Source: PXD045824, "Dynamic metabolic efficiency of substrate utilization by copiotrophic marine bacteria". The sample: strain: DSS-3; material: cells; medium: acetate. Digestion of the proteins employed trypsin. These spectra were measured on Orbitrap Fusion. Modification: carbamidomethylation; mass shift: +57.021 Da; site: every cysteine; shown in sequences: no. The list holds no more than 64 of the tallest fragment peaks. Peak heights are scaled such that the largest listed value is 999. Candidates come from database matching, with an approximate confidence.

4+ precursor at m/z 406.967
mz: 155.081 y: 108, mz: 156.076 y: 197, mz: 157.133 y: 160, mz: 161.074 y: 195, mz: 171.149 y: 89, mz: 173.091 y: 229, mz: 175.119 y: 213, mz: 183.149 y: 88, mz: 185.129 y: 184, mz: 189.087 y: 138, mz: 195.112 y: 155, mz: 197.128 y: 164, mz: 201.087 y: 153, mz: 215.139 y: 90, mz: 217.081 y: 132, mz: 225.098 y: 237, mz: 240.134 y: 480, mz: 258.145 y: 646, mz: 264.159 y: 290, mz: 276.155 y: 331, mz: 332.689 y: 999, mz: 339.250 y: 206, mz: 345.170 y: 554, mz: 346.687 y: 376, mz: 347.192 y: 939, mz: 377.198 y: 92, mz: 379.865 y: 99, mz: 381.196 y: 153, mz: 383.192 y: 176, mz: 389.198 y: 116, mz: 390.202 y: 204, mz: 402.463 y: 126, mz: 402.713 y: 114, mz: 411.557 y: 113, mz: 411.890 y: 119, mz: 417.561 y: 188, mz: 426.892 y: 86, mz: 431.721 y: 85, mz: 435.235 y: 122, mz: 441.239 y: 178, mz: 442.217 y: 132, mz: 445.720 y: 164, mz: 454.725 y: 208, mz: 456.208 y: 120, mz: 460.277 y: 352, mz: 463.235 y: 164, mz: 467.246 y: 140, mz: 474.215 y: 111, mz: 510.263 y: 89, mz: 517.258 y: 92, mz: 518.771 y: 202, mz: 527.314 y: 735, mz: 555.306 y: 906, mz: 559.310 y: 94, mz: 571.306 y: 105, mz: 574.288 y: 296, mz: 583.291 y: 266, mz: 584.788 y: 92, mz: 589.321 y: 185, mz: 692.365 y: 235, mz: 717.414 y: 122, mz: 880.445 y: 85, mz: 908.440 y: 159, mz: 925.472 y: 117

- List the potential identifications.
  GMRPIHSEKELAEK, 99%

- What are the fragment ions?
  {"y2 +EK": 276.155, "y3 +A": 347.192, "y4 +L": 460.277, "y5 +E": 589.321, "y6 +K": 717.414, "y8(2+) +SE": 467.246, "b3 +GMR": 345.170, "b3(2+)": 173.091, "b4 +P": 442.217, "b5 +I": 555.306, "b6 +H": 692.365, "b6(2+)": 346.687, "b7(2+) +S": 390.202, "b8 +E": 908.440, "b8(2+)": 454.725, "b9(2+) +K": 518.771, "b10(2+) +E": 583.291, "b10(3+)": 389.198, "b11(3+) +L": 426.892, "y2-H2O": 258.145, "y5-H2O": 571.306, "b7-H2O(2+)": 381.196, "b8-H2O(2+)": 445.720, "b9-NH3(2+)": 510.263, "b10-H2O(2+)": 574.288, "a2": 161.074, "a5": 527.314, "a8": 880.445, "precursor-H2O(4+)": 402.463, "precursor-NH3(4+)": 402.713, "int(LA-CO)": 157.133, "int(LA)": 185.129, "int(SE-CO)": 189.087, "int(AE)": 201.087, "int(SE)": 217.081, "int(HS)": 225.098, "int(PIHS)": 435.235, "int(SEKE)": 474.215}

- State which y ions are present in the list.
  y2, y3, y4, y5, y6 and y8.